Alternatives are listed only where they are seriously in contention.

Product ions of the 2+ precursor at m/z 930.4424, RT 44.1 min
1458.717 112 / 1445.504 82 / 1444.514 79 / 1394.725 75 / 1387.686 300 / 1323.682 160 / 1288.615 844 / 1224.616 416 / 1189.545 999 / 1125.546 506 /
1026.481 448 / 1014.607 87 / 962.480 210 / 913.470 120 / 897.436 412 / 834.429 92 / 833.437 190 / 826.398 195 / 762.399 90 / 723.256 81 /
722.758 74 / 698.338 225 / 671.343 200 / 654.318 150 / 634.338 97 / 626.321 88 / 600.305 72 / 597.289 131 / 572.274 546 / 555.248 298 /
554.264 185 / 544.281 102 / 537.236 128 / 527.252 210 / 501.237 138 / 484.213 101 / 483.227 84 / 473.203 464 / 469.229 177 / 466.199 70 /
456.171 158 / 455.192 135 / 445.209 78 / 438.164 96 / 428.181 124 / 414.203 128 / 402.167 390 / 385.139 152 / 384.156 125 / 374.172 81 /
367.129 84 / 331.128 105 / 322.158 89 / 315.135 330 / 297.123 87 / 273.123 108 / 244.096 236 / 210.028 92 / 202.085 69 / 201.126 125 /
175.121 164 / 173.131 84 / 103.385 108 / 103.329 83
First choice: ASNEAVVYEAQTQFM[Oxidation]R
Conf.: confident, 99%
Other candidates: -
Precursor mass error: +9.8 ppm
Backbone bonds with an ion: 13 of 15
Order taken from the database: A1-N3
Peak labels: 175.121 = y1, 322.158 = y2, 469.229 = y3, 597.289 = y4, 698.338 = y5, 826.398 = y6, 897.436 = y7, 1026.481 = y8, 1189.545 = y9, 1288.615 = y10, 1387.686 = y11, 1458.717 = y12, 273.123 = b3, 402.167 = b4, 473.203 = b5, 572.274 = b6, 671.343 = b7, 634.338 = y5-CH4SO, 762.399 = y6-CH4SO, 833.437 = y7-CH4SO, 962.480 = y8-CH4SO, 1125.546 = y9-CH4SO, 1224.616 = y10-CH4SO, 1323.682 = y11-CH4SO, 1394.725 = y12-CH4SO, 384.156 = b4-H2O, 385.139 = b4-NH3, 455.192 = b5-H2O, 554.264 = b6-H2O, 555.248 = b6-NH3, 654.318 = b7-NH3, 374.172 = a4, 445.209 = a5, 544.281 = a6, 202.085 = int SN, 244.096 = int NE, 297.123 = int NEA-H2O, 315.135 = int NEA, 331.128 = int SNE, 414.203 = int NEAV

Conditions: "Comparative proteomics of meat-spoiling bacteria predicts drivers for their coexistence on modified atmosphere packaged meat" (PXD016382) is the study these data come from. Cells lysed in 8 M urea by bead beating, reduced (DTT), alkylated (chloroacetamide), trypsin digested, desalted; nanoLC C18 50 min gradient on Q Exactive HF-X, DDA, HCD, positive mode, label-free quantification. The sample: material: bacterial cells; medium: meat simulation medium; time: exponential growth phase. The digesting enzyme was trypsin. The mass spectrometer used was Q Exactive HF-X, with HCD as the fragmentation method.